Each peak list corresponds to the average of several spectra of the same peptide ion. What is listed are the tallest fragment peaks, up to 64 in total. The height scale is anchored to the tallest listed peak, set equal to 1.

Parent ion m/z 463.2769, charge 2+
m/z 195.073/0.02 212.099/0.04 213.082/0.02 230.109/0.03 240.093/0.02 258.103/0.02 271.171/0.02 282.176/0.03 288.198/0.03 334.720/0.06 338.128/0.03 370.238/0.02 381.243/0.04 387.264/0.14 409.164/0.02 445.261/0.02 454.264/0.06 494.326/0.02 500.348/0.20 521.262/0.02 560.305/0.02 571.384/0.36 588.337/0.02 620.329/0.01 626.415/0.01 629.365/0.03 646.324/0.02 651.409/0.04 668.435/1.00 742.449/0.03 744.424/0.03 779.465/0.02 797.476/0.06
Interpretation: QEPAIVLR
Confidence in the match: 0.99
Modifications: none
Elemental formula: C41H72N12O12
Calculated mass: 924.5393 Da
Matched intensity: 90%
Stretches of unproven order: L7-R8
Peak labels: 230.109 -> a2+, 240.093 -> b2-H2O+, 258.103 -> b2+, 271.171 -> y2-NH3+, 282.176 -> int. PAI, 288.198 -> y2+, 334.720 -> y6++, 338.128 -> b3-NH3+, 370.238 -> y3-NH3+, 381.243 -> int. PAIV, 387.264 -> y3+, 409.164 -> b4-NH3+, 454.264 -> p-H2O++, 494.326 -> int. PAIVL, 500.348 -> y4+, 521.262 -> b5-H2O+, 571.384 -> y5+, 620.329 -> b6-H2O+, 651.409 -> y6-NH3+, 668.435 -> y6+, 779.465 -> y7-H2O+, 797.476 -> y7+

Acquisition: This one is from Zea mays. Peptide fragmentation: CID.